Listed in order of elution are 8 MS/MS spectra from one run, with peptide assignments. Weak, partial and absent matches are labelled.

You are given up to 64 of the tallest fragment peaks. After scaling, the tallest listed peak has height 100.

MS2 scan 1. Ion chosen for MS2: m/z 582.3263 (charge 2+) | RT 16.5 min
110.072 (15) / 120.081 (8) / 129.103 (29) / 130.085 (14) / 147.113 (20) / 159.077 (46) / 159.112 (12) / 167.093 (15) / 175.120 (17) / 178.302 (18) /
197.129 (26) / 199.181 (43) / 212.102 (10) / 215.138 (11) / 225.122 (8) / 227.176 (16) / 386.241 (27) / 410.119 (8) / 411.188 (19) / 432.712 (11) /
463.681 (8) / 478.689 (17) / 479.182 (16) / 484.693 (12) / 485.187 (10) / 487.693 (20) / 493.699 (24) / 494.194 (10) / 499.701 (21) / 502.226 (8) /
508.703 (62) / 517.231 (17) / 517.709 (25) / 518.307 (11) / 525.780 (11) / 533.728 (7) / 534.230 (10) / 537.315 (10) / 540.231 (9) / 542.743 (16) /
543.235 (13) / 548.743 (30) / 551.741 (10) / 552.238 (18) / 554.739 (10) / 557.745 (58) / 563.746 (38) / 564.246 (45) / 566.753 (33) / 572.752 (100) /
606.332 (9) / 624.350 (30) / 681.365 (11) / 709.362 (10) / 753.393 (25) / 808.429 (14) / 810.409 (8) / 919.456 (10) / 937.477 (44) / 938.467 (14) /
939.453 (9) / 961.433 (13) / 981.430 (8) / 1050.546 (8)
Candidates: {"LLEVEH(+57.02)PAAK": 0.45, "LLEVE(+57.02)HPAAK": 0.25}
Fragment ions, taking the likeliest candidate: 110.072 = imm. H, 129.103 = y1-H2O, 130.085 = y1-NH3, 147.113 = y1, 199.181 = a2, 227.176 = b2, 386.241 = y4, 525.780 = y9++, 709.362 = y6, 808.429 = y7, 919.456 = y8-H2O, 937.477 = y8, 1050.546 = y9

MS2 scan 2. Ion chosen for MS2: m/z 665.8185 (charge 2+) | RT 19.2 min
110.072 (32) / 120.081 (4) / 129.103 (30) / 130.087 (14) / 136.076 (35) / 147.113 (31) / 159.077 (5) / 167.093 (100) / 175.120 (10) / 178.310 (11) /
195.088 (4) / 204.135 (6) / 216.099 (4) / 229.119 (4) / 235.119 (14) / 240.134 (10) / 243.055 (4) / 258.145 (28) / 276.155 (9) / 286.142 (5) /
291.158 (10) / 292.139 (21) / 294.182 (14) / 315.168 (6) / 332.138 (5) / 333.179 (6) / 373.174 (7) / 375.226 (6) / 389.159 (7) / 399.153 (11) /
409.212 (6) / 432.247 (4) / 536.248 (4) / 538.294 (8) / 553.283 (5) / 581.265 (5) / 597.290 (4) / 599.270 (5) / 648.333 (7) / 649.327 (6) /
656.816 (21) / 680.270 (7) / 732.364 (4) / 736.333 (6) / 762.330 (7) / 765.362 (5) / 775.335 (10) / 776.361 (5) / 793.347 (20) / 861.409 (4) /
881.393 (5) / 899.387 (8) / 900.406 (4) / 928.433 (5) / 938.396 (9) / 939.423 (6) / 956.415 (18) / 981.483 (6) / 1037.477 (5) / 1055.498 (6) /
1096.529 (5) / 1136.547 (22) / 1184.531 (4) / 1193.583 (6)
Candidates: unidentified

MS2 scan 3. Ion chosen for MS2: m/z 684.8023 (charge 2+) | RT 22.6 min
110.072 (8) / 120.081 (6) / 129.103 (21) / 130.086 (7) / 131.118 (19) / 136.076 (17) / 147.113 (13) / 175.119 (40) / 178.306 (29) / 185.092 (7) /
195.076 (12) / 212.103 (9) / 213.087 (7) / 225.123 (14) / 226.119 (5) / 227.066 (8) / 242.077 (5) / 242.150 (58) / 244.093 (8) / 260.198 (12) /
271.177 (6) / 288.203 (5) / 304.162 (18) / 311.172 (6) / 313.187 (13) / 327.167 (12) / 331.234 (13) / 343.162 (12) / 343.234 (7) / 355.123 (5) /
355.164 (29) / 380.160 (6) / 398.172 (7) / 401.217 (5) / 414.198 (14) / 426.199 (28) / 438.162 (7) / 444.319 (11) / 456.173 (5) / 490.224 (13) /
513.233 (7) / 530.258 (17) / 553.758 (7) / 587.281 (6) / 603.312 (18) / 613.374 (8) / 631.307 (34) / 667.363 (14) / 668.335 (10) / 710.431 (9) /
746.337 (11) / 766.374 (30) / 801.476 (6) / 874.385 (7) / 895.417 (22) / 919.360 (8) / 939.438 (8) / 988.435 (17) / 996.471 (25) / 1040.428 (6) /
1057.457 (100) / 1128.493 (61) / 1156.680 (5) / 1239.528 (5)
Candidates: {"EDQTEYLE(+57.02)ER": 0.70}
Fragment ions: 136.076 = imm. Y, 175.119 = y1, 227.066 = b2-H2O, 304.162 = y2, 355.123 = b3-H2O, 456.173 = b4-H2O, 490.224 = y3, 553.758 = y8-H2O++, 603.312 = y4, 766.374 = y5, 895.417 = y6, 996.471 = y7

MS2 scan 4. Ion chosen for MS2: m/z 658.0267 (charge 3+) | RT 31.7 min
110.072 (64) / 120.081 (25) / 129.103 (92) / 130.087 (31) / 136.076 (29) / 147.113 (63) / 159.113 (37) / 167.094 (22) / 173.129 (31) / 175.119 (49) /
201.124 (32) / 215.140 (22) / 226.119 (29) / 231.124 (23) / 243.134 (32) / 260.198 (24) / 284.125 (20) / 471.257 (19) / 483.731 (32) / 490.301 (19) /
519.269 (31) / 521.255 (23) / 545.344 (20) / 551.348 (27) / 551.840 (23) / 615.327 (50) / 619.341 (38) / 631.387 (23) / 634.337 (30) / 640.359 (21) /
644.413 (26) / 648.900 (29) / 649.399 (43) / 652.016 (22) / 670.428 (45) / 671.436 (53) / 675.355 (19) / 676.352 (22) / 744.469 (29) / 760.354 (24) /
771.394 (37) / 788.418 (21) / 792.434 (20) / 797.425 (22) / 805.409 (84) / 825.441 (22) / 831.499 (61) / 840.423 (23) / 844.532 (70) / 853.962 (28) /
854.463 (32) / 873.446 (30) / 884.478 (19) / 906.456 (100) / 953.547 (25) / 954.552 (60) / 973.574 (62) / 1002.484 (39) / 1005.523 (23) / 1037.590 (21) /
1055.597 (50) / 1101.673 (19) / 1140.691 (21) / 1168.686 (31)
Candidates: {"KHLEINPD(+57.02)HSIIETLR": 0.40, "KHLEINPDH(+57.02)SIIETLR": 0.35}
Fragment ions, taking the likeliest candidate: 110.072 = imm. H, 175.119 = y1, 619.341 = y10++, 631.387 = y5, 652.016 = precursor-H2O+++, 676.352 = y11++, 744.469 = y6, 788.418 = y13-H2O++, 792.434 = b13++, 797.425 = y13++, 831.499 = y7, 853.962 = y14++, 854.463 = y14++ isotope

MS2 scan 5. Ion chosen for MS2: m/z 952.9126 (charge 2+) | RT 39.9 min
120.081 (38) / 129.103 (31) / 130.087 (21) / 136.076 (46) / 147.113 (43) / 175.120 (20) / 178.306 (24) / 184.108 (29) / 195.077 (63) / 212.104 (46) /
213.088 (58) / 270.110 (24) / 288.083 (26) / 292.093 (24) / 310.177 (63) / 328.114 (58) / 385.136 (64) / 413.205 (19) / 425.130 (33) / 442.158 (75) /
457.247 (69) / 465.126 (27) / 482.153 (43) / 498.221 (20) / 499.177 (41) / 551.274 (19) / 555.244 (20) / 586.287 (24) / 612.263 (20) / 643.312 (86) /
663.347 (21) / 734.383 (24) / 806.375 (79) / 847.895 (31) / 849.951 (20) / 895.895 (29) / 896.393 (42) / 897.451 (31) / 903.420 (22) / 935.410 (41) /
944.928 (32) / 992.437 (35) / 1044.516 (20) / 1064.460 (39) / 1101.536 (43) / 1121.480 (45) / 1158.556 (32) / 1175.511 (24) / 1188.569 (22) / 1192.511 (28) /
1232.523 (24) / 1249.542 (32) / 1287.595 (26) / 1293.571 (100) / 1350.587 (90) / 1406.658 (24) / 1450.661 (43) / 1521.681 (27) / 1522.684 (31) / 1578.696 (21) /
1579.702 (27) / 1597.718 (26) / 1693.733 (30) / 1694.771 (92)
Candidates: {"NPDDITQEE(+57.02)YGEFYK": 0.25, "NPD(+57.02)DITQEEYGEFYK": 0.20, "NPDD(+57.02)ITQEEYGEFYK": 0.15, "NPDDITQE(+57.02)EYGEFYK": 0.10}
Fragment ions, taking the likeliest candidate: 120.081 = imm. F, 129.103 = y1-H2O, 130.087 = y1-NH3, 136.076 = imm. Y, 147.113 = y1, 184.108 = a2, 195.077 = b2-NH3, 212.104 = b2, 213.088 = int PD, 310.177 = y2, 328.114 = int PDD, 425.130 = b4-NH3, 442.158 = b4, 457.247 = y3, 555.244 = b5, 586.287 = y4, 643.312 = y5, 806.375 = y6, 895.895 = y14++, 896.393 = y14++ isotope, 992.437 = y7, 1121.480 = y8, 1232.523 = y9-NH3, 1249.542 = y9, 1350.587 = y10, 1578.696 = y12, 1579.702 = y12 isotope, 1693.733 = y13

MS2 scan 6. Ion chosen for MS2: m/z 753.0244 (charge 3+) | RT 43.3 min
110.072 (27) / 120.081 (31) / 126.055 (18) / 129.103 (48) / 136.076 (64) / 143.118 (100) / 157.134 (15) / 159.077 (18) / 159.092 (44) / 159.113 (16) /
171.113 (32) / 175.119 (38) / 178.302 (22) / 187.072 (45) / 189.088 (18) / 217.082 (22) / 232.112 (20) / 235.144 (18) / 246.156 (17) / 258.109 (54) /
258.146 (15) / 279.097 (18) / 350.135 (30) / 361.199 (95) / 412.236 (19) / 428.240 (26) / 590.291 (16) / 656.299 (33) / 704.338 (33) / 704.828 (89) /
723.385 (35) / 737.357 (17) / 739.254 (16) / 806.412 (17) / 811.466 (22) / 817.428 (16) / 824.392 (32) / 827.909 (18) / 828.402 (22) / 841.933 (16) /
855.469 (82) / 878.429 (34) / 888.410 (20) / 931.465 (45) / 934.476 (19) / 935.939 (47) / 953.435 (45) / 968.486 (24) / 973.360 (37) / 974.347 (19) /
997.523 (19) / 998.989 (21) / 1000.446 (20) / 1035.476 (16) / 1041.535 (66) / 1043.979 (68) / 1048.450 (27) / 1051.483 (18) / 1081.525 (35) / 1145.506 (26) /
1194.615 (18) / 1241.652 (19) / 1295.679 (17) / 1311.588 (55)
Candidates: {"GLSEDTTEETLKESFD(+57.02)GSVR": 0.70}
Fragment ions: 120.081 = imm. F, 143.118 = a2, 171.113 = b2, 175.119 = y1, 258.146 = b3, 590.291 = y5, 704.338 = y12-NH3++, 737.357 = y6, 824.392 = y7, 827.909 = y14++, 878.429 = y15++, 935.939 = y16++, 953.435 = y8, 1043.979 = y18++, 1081.525 = y9, 1194.615 = y10

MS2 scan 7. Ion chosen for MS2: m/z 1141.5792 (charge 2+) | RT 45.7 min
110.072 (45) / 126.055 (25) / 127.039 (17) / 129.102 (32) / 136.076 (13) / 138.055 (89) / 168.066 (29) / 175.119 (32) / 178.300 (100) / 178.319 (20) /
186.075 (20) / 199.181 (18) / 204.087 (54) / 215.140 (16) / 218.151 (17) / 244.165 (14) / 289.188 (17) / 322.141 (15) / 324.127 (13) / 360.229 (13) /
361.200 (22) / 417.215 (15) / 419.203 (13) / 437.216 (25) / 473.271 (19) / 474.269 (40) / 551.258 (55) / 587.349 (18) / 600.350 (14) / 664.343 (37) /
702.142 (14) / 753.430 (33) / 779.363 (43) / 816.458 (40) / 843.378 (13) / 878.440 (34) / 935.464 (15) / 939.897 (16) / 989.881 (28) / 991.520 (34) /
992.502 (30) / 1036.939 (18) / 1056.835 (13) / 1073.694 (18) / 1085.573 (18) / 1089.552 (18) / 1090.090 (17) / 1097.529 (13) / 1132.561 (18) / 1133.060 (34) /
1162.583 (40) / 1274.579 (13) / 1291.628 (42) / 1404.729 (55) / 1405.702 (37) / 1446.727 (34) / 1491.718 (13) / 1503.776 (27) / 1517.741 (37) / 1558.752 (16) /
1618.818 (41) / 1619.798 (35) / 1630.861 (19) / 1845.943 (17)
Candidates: {"LGEHNIE(+57.02)VLEGNEQFINAAK": 0.15, "LGEHNIEVLEGNE(+57.02)QFINAAK": 0.10, "LGEHNIEVLE(+57.02)GNEQFINAAK": 0.10}
Fragment ions, taking the likeliest candidate: 110.072 = imm. H, 129.102 = y1-H2O, 218.151 = y2, 289.188 = y3, 419.203 = b4-H2O, 437.216 = b4, 551.258 = b5, 664.343 = b6, 1133.060 = precursor-NH3++, 1491.718 = b13, 1618.818 = y14, 1845.943 = y16

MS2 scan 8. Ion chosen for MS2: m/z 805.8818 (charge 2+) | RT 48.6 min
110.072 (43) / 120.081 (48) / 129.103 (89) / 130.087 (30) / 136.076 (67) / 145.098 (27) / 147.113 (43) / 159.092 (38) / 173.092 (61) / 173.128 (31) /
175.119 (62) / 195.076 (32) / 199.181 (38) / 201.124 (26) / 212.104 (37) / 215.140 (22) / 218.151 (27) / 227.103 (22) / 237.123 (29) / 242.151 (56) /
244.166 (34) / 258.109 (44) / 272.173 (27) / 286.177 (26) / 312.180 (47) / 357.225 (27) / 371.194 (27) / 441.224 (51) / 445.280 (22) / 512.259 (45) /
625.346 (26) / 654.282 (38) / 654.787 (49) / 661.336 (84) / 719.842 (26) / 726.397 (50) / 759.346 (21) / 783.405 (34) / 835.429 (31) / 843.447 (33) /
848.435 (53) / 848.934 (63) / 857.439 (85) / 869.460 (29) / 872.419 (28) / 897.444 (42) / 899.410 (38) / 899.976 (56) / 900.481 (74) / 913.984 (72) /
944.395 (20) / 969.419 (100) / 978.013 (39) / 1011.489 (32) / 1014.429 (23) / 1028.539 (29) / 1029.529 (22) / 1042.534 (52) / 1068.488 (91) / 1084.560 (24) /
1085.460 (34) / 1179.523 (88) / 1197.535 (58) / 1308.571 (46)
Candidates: {"TALQEVY(+79.97)TLAEHR": 0.99}
Modifications: phosphorylation on Y7
Theoretical neutral mass: 1609.7501 Da
Order not shown by the fragments: T1-A2
Fragment ions: 110.072 = imm. H, 136.076 = imm. Y, 145.098 = a2, 173.092 = b2, 175.119 = y1, 286.177 = b3, 312.180 = y2, 371.194 = int LQE, 441.224 = y3, 512.259 = y4, 625.346 = y5, 654.787 = y10-NH3++, 719.842 = y11++, 726.397 = y6, 969.419 = y7, 1068.488 = y8, 1179.523 = y9-H2O, 1197.535 = y9, 1308.571 = y10-NH3

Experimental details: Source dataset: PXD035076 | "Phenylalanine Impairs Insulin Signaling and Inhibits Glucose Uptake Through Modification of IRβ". The sample under study is from Homo sapiens. Conditions of this sample: strain: HepG2; material: cells; genotype: ectopic expression of FLAG-tagged insulin receptor; extract: anti-FLAG immunoprecipitation of insulin receptor, on-bead trypsin digest. Proteins were proteolysed with trypsin. Instrument and fragmentation method: Orbitrap Fusion Lumos, HCD.